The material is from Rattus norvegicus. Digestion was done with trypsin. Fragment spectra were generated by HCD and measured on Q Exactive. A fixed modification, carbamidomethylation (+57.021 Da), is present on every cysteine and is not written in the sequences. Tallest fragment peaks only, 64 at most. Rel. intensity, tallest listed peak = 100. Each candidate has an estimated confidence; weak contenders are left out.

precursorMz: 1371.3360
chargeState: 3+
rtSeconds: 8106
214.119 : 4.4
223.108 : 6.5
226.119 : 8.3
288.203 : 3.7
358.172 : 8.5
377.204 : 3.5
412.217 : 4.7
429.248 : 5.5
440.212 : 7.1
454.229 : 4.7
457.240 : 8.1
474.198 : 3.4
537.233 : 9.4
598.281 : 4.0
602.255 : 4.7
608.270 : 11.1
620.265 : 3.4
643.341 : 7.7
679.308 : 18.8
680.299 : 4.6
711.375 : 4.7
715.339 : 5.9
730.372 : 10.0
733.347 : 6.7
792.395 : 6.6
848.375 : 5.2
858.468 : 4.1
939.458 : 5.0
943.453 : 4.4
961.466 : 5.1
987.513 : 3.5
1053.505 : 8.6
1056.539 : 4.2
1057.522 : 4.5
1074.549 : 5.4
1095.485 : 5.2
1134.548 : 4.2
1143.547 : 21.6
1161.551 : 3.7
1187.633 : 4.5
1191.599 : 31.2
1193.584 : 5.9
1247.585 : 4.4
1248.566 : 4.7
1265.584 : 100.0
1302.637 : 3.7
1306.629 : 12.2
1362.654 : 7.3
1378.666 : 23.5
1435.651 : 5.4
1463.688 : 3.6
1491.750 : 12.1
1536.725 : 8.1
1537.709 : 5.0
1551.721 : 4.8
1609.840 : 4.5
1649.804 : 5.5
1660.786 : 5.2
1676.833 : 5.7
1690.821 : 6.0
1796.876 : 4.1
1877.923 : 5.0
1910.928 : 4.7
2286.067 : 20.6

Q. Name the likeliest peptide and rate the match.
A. SYSGPQIDILIDQGKDDEFLSNGQLLPDNFIAACTEK [secure, 99%]

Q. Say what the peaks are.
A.
m/z 1265.584: y11
m/z 1378.666: y12
m/z 679.308: y6
m/z 1491.750: y13
m/z 608.270: y5
m/z 537.233: y4
m/z 1053.505: y9
m/z 226.119: int. PQ
m/z 440.212: int. LPDN
m/z 733.347: b7
m/z 792.395: y7
m/z 223.108: a2
m/z 715.339: b7-H2O
m/z 1676.833: y15
m/z 1074.549: b10
m/z 848.375: b8
m/z 1660.786: b30^2+
m/z 961.466: b9
m/z 939.458: y8
m/z 1877.923: y17
m/z 454.229: int. PQID
m/z 1248.566: y11-NH3
m/z 602.255: b6-H2O
m/z 1057.522: b10-NH3
m/z 1187.633: b11
m/z 1247.585: y11-H2O
m/z 943.453: b9-H2O
m/z 1056.539: b10-H2O
m/z 1161.551: b21^2+
m/z 1302.637: b12
m/z 377.204: y3
m/z 474.198: b5-H2O
m/z 620.265: b6

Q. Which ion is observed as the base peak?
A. The ion at m/z 1265.584 is y11, corresponding to the last 11 residues (PDNFIAACTEK), charge 1+.

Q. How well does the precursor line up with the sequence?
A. The expected m/z is 1371.3317, making the error +3.2 ppm.

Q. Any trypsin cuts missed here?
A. 1 left uncut: after K15.